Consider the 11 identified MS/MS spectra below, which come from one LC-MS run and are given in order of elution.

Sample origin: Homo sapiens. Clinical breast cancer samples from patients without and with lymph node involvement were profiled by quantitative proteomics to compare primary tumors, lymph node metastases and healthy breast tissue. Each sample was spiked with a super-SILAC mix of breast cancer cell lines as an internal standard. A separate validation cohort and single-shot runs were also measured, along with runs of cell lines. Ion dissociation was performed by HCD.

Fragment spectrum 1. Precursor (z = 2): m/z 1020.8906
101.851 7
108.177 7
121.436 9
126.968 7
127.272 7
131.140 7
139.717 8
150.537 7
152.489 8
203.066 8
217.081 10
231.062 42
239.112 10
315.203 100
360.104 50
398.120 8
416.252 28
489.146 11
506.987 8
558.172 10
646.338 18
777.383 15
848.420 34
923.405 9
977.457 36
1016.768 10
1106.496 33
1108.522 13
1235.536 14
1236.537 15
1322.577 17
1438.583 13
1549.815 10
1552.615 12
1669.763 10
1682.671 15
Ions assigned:
- 315.203: y3
- 416.252: y4
- 646.338: y6
- 777.383: y7
- 848.420: y8
- 977.457: y9
- 1106.496: y10
- 1235.536: y11
- 1322.577: y12
- 1552.615: y14
- 231.062: b2
- 360.104: b3
- 489.146: b4
- 203.066: a2
- 217.081: internal SE
- 1236.537: y11 13C
Proposed peptide: DDEEDDSEEEAMETTPAK
How sure: 99%
Lower-ranked matches: none
Chemical formula: C79H121N19O42S | Theoretical neutral mass: 2039.7637 Da | Error: +1.4 ppm | From protein: Nucleolin (NCL, P19338) | Order taken from the database: E13-T14, P16-K18

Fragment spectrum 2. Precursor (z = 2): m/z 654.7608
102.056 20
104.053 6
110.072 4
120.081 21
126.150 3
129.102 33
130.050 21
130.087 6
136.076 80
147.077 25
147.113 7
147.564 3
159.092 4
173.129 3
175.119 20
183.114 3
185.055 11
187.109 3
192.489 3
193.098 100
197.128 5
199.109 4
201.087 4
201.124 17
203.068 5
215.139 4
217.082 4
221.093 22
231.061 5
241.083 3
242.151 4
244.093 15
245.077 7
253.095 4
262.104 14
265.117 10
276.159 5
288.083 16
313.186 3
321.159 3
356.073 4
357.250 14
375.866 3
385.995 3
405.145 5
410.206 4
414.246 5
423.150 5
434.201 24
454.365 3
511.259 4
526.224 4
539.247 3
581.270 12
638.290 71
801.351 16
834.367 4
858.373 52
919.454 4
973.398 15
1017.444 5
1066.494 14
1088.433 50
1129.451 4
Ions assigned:
- 175.119: y1
- 434.201: y4
- 581.270: y5
- 638.290: y6
- 801.351: y7
- 858.373: y8
- 973.398: y9
- 1088.433: y10
- 221.093: b2
- 193.098: a2
- 185.055: internal SD-H2O
- 203.068: internal SD
- 231.061: internal N(deam)D
- 288.083: internal N(deam)DG
- 120.081: imm F
- 136.076: imm Y
Proposed peptide: GYN(deam)DGYGFGSDR
How sure: 99%
Lower-ranked matches: none
Chemical formula: C56H73N15O22 | Theoretical neutral mass: 1307.5055 Da | Error: +1.2 ppm | Order taken from the database: G1-Y2, G9-D11

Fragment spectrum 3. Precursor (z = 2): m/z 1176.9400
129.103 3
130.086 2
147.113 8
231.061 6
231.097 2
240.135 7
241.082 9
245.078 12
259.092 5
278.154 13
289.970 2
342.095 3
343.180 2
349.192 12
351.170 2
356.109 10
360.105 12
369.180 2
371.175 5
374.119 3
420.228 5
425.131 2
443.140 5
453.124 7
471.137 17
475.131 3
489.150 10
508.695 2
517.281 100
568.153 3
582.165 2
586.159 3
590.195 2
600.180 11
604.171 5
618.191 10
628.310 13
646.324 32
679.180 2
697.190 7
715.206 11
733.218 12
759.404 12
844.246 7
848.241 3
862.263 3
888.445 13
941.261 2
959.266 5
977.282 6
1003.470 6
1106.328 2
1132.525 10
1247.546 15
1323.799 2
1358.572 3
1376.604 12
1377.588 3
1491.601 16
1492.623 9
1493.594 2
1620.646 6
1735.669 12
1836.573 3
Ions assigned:
- 147.113: y1
- 278.154: y2
- 349.192: y3
- 420.228: y4
- 517.281: y5
- 646.324: y6
- 759.404: y7
- 888.445: y8
- 1003.470: y9
- 1132.525: y10
- 1247.546: y11
- 1376.604: y12
- 1491.601: y13
- 1620.646: y14
- 1735.669: y15
- 259.092: b2
- 374.119: b3
- 489.150: b4
- 618.191: b5
- 733.218: b6
- 862.263: b7
- 977.282: b8
- 1106.328: b9
- 1836.573: b15
- 129.103: y1-H2O
- 130.086: y1-NH3
- 628.310: y6-H2O
- 1358.572: y12-H2O
- 241.082: b2-H2O
- 356.109: b3-H2O
- 471.137: b4-H2O
- 600.180: b5-H2O
- 715.206: b6-H2O
- 844.246: b7-H2O
- 959.266: b8-H2O
- 231.097: a2
- 590.195: a5
- 231.061: internal DD
- 240.135: internal PAA
- 245.078: internal ED
- 342.095: internal EDD-H2O
- 360.105: internal EDD
- 369.180: internal EPAA
- 371.175: internal PAAM
- 475.131: internal DDED
Proposed peptide: EEDDEDEDEDEDEIEPAAMK
How sure: 99%
Lower-ranked matches: none
Chemical formula: C92H137N21O49S | Theoretical neutral mass: 2351.8595 Da | Error: +2.5 ppm | From protein: Nucleolin (NCL, P19338) | Order taken from the database: none

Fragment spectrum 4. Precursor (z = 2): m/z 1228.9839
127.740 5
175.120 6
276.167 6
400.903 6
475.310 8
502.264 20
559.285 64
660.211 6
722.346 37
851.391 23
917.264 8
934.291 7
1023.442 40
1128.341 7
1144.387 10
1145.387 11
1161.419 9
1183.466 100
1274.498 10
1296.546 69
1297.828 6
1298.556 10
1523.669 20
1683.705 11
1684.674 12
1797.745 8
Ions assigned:
- 175.120: y1
- 276.167: y2
- 502.264: y4
- 559.285: y5
- 722.346: y6
- 851.391: y7
- 1023.442: y9
- 1183.466: y10
- 1296.546: y11
- 1523.669: y13
- 1683.705: y14
- 1797.745: y15
- 660.211: b7
- 934.291: b9
- 1161.419: b11
- 1274.498: b12
- 917.264: b9-NH3
- 1144.387: b11-NH3
- 1145.387: b11-NH3 13C
Proposed peptide: GGEDDDANC(cam)NLIC(cam)GDEYGPETR
How sure: 99%
Lower-ranked matches: none
Chemical formula: C96H145N29O43S2 | Theoretical neutral mass: 2455.9492 Da | Error: +1.6 ppm | From protein: ATP-dependent RNA helicase A (DHX9, Q08211) | Order taken from the database: G1-A7, N10-L11, G14-D15, P19-E20

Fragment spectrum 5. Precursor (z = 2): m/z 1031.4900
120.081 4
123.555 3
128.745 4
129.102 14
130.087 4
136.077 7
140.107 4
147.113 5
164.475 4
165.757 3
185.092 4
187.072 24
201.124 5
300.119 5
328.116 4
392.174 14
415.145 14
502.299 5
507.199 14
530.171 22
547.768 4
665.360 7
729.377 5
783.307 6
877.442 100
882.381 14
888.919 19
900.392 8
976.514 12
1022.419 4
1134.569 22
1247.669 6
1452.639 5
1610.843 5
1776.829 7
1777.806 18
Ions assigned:
- 147.113: y1
- 502.299: y4
- 665.360: y5
- 877.442: y7
- 976.514: y8
- 1134.569: y10
- 1247.669: y11
- 1776.829: y16
- 888.919: y16++
- 187.072: b2
- 129.102: y1-H2O
- 130.087: y1-NH3
- 185.092: internal PS
- 201.124: internal TV
- 300.119: internal PSD
- 415.145: internal PSDD
- 530.171: internal PSDDD
- 136.077: imm Y
Proposed peptide: DAVPSDDDLGTVPDYNQLK
How sure: 99%
Lower-ranked matches: none
Chemical formula: C88H136N22O35 | Theoretical neutral mass: 2060.9538 Da | Error: +5.6 ppm | From protein: Host cell factor 1 (HCFC1, P51610) | Order taken from the database: D1-A2, P4-D8, G10-T11, P13-D14, N16-L18

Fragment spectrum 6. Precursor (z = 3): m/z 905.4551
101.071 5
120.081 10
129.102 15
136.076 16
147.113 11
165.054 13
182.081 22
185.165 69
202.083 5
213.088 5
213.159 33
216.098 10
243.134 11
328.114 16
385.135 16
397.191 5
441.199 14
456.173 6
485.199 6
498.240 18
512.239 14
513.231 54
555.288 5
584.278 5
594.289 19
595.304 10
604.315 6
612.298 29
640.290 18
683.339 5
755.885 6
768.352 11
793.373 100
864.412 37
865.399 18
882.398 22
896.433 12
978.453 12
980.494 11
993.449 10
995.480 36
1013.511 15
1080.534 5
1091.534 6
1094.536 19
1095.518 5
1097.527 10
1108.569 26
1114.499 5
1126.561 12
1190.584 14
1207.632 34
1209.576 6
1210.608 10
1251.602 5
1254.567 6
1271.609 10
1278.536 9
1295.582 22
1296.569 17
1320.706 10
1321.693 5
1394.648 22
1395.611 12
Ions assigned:
- 182.081: y1
- 793.373: y7
- 397.191: y7++
- 864.412: y8
- 993.449: y9
- 1295.582: y12
- 1394.648: y13
- 1251.602: y23++
- 213.159: b2
- 980.494: b9
- 1094.536: b10
- 1207.632: b11
- 1320.706: b12
- 1278.536: y12-NH3
- 1190.584: b11-NH3
- 185.165: a2
- 202.083: internal SN
- 213.088: internal PD
- 216.098: internal NT
- 328.114: internal PDD
- 385.135: internal PGDD
- 441.199: internal IPDD
- 512.239: internal PDDLA
- 513.231: internal PGDDK
- 612.298: internal PGDDKV
- 640.290: internal PDDLAQ
- 101.071: imm Q
- 136.076: imm Y
Proposed peptide: VIPDDLAQQNLIVSNTEAPGDDKVY
How sure: 90%
Lower-ranked matches: none
Chemical formula: C118H188N30O43 | Theoretical neutral mass: 2713.3447 Da | Error: -0.4 ppm | From protein: Desmocollin-2 (DSC2, Q02487) | Order taken from the database: V1-I2, P3-Q9, S14-T16, P19-V24

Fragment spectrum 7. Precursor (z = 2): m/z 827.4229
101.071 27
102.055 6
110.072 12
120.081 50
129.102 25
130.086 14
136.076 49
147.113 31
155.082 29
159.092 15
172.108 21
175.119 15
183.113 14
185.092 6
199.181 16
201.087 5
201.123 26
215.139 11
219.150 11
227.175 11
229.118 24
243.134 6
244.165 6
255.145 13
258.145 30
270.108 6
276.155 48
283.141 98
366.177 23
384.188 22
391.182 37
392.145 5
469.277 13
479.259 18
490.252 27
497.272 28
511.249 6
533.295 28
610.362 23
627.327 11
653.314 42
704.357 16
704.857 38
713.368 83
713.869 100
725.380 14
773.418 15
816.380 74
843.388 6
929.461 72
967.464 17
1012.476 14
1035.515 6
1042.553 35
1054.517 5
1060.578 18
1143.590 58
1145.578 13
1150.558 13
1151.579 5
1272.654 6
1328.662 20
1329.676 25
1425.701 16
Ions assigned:
- 147.113: y1
- 276.155: y2
- 391.182: y3
- 490.252: y4
- 653.314: y5
- 816.380: y6
- 929.461: y7
- 1042.553: y8
- 1143.590: y9
- 1328.662: y11
- 713.368: y12++
- 229.118: b2
- 511.249: b5
- 725.380: b7
- 129.102: y1-H2O
- 130.086: y1-NH3
- 258.145: y2-H2O
- 627.327: y10-H2O++
- 704.357: y12-H2O++
- 704.857: y12-NH3++
- 201.123: a2
- 155.082: internal PG
- 199.181: internal LI-CO
- 215.139: internal TL
- 227.175: internal LI
- 270.108: internal DPG
- 283.141: internal PGQ
- 384.188: internal PGQT
- 497.272: internal PGQTL
- 101.071: imm Q
- 102.055: imm E
- 136.076: imm Y
- 713.869: y12++ 13C
- 1329.676: y11 13C
Proposed peptide: LDPGQTLIYYVDEK
How sure: 99%
Lower-ranked matches: none
Chemical formula: C76H116N16O25 | Theoretical neutral mass: 1652.8298 Da | Error: +0.9 ppm | From protein: Epithelial cell adhesion molecule (EPCAM, P16422) | Order taken from the database: L1-D2, G4-Q5

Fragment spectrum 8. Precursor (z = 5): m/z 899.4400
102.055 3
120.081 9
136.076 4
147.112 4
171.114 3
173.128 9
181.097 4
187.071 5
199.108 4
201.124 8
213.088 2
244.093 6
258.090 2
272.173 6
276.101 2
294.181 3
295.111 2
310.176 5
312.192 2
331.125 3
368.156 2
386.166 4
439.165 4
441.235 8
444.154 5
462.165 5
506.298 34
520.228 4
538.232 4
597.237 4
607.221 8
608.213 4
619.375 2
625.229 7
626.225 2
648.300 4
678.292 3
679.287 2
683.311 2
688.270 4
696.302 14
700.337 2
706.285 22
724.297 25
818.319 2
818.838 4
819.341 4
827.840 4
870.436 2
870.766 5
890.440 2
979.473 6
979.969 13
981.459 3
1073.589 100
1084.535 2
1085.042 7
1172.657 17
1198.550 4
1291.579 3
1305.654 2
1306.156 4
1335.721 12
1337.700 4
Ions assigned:
- 147.112: y1
- 310.176: y2
- 506.298: y4
- 619.375: y5
- 1073.589: y9
- 1172.657: y10
- 1335.721: y11
- 870.436: y15++
- 1305.654: y23++
- 870.766: y23+++
- 441.235: b7++
- 890.440: y16-NH3++
- 199.108: b3-NH3++
- 171.114: internal LG
- 187.071: internal GE
- 213.088: internal DP
- 244.093: internal GEG
- 258.090: internal GSM-H2O
- 276.101: internal GSM
- 295.111: internal MY
- 331.125: internal GEGS
- 439.165: internal GSMY
- 102.055: imm E
- 136.076: imm Y
- 1306.156: y23++ 13C
Proposed peptide: (carb)-ELKQQNPRLVYVC(cam)DPVLGDKWDGEGSMYVPEDLLPVYK
How sure: 90%
Lower-ranked matches: none
Chemical formula: C202H310N50O62S2 | Theoretical neutral mass: 4492.2083 Da | Error: -9.9 ppm | From protein: Pyridoxal kinase (PDXK, O00764) | Order taken from the database: E1-P7, R8-P15, V16-G23, E24-M27, P30-L33, P35-V36

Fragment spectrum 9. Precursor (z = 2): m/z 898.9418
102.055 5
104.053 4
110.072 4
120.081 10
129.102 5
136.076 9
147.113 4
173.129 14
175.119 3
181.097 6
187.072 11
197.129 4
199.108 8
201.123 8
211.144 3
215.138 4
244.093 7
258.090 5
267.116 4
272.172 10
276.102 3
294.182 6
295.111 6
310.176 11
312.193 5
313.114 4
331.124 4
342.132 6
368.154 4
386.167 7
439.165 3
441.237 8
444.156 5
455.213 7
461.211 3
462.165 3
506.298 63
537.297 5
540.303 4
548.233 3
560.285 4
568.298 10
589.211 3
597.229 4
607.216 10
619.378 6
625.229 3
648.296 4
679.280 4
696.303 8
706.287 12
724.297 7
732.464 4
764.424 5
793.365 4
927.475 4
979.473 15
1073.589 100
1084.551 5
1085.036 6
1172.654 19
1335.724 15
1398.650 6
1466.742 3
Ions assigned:
- 147.113: y1
- 310.176: y2
- 506.298: y4
- 619.378: y5
- 732.464: y6
- 1073.589: y9
- 537.297: y9++
- 1172.654: y10
- 1335.724: y11
- 187.072: b2
- 244.093: b3
- 331.124: b4
- 462.165: b5
- 625.229: b6
- 724.297: b7
- 129.102: y1-H2O
- 313.114: b4-H2O
- 444.156: b5-H2O
- 607.216: b6-H2O
- 706.287: b7-H2O
- 597.229: a6
- 696.303: a7
- 197.129: internal VP
- 211.144: internal LP
- 258.090: internal GSM-H2O
- 267.116: internal MY-CO
- 276.102: internal GSM
- 295.111: internal MY
- 342.132: internal PED
- 439.165: internal GSMY
- 455.213: internal PEDL
- 568.298: internal PEDLL
- 102.055: imm E
- 104.053: imm M
- 136.076: imm Y
Proposed peptide: GEGSMYVPEDLLPVYK
How sure: 99%
Lower-ranked matches: none
Chemical formula: C82H125N17O26S | Theoretical neutral mass: 1795.8702 Da | Error: -0.7 ppm | From protein: Pyridoxal kinase (PDXK, O00764) | Order taken from the database: G1-E2, P8-D10, P13-V14

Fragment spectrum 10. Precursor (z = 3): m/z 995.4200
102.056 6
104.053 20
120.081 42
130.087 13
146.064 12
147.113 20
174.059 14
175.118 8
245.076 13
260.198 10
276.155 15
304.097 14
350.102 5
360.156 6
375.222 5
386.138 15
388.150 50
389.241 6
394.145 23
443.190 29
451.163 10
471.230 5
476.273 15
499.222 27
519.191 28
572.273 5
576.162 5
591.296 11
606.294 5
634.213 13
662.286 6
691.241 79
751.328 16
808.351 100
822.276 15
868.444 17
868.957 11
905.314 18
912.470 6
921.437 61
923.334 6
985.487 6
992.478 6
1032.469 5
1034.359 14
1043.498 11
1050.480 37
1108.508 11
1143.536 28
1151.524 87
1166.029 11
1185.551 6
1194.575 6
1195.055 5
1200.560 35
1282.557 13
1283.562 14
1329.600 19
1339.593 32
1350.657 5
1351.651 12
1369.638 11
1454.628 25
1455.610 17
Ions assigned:
- 147.113: y1
- 276.155: y2
- 389.241: y3
- 476.273: y4
- 591.296: y5
- 751.328: y6
- 808.351: y7
- 921.437: y8
- 1050.480: y9
- 1151.524: y10
- 1282.557: y11
- 1339.593: y12
- 1454.628: y13
- 130.087: y1-NH3
- 1032.469: y9-H2O
- 304.097: internal MDG
- 394.145: internal FMD
- 451.163: internal FMDG
- 519.191: internal TQC(cam)E
- 102.056: imm E
- 104.053: imm M
- 120.081: imm F
- 1283.562: y11 13C
Proposed peptide: (carb)-ATQC(cam)EFSKQEFMDGMTELGC(cam)DSIEK
How sure: 95%
Lower-ranked matches: none
Chemical formula: C122H190N32O47S4 | Theoretical neutral mass: 2983.2344 Da | Error: +1.3 ppm | From protein: DCN1-like protein 1 (DCUN1D1, Q96GG9) | Order taken from the database: A1-M12

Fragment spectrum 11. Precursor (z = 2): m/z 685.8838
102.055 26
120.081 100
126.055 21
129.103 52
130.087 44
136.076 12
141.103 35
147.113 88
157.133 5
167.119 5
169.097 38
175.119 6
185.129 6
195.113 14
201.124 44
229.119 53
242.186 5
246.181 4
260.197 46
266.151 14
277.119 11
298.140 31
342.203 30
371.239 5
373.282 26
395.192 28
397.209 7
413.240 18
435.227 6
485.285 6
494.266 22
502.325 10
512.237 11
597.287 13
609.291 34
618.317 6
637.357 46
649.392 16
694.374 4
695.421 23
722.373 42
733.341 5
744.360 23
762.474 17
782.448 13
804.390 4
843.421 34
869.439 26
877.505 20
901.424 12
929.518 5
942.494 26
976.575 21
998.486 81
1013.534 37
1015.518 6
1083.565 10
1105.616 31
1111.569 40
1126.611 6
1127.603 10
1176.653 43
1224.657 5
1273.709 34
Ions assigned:
- 147.113: y1
- 260.197: y2
- 373.282: y3
- 502.325: y4
- 649.392: y5
- 762.474: y6
- 877.505: y7
- 976.575: y8
- 1105.616: y9
- 1176.653: y10
- 1273.709: y11
- 637.357: y11++
- 195.113: b2
- 266.151: b3
- 395.192: b4
- 494.266: b5
- 609.291: b6
- 722.373: b7
- 869.439: b8
- 998.486: b9
- 1111.569: b10
- 1224.657: b11
- 129.103: y1-H2O
- 130.087: y1-NH3
- 242.186: y2-H2O
- 167.119: a2
- 694.374: a7
- 141.103: internal PA-CO
- 169.097: internal PA
- 201.124: internal EV-CO
- 229.119: internal EV
- 277.119: internal FE
- 298.140: internal PAE
- 397.209: internal PAEV
- 512.237: internal PAEVD
- 102.055: imm E
- 120.081: imm F
Proposed peptide: PPAEVDIFELLK
How sure: 99%
Lower-ranked matches: none
Chemical formula: C65H103N13O19 | Theoretical neutral mass: 1369.7493 Da | Error: +2.7 ppm | From protein: TBC1 domain family member 9B (TBC1D9B, Q66K14) | Order taken from the database: none